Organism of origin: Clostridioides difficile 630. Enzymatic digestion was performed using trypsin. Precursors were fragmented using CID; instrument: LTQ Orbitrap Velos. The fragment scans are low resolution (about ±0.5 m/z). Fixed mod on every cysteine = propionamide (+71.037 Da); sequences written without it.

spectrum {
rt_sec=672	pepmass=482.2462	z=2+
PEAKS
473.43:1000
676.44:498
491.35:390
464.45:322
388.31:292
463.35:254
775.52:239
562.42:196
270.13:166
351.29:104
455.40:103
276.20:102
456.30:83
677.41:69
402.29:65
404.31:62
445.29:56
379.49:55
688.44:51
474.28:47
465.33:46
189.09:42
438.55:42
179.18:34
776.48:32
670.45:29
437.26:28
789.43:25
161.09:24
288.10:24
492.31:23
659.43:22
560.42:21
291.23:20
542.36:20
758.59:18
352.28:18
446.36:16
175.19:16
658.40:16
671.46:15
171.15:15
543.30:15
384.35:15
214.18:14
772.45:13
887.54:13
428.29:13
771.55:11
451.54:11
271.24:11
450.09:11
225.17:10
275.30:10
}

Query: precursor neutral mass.
In daltons, 962.478, from (m/z − 1.00728) × 2.

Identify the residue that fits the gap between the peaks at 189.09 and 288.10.
The gap is 99.01, which matches valine (V), residue mass 99.07.

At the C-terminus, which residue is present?
Arginine, written R.

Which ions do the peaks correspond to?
[(175.19, "y1 +R"), (276.20, "y2 +T"), (404.31, "y3 +Q"), (491.35, "y4 +S"), (562.42, "y5 +A"), (676.44, "y6 +N"), (775.52, "y7 +V"), (388.31, "y7^2"), (189.09, "b2 +ST"), (288.10, "b3 +V"), (402.29, "b4 +N"), (560.42, "b6 +AS"), (688.44, "b7 +Q"), (789.43, "b8 +T"), (659.43, "y6-NH3"), (270.13, "b3-H2O"), (455.40, "b5-H2O"), (670.45, "b7-H2O"), (161.09, "a2"), (445.29, "a5"), (473.43, "precursor-H2O^2"), (492.31, "y4 isotope"), (677.41, "y6 isotope"), (776.48, "y7 isotope")]

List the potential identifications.
STVNASQTR
Probability: 99%

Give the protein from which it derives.
N-acetylmuramoyl-L-alanine amidase,autolysin cwp16 (cwp16, Q18AN5), residues 261 to 269; it is shared, with other genes numbering 1.

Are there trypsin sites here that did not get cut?
No.

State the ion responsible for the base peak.
m/z 473.43: precursor-H2O^2, the whole peptide after loss of water.

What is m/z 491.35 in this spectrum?
The peak at m/z 491.35 is assigned to y4, which represents the last 4 residues (SQTR), charge 1+.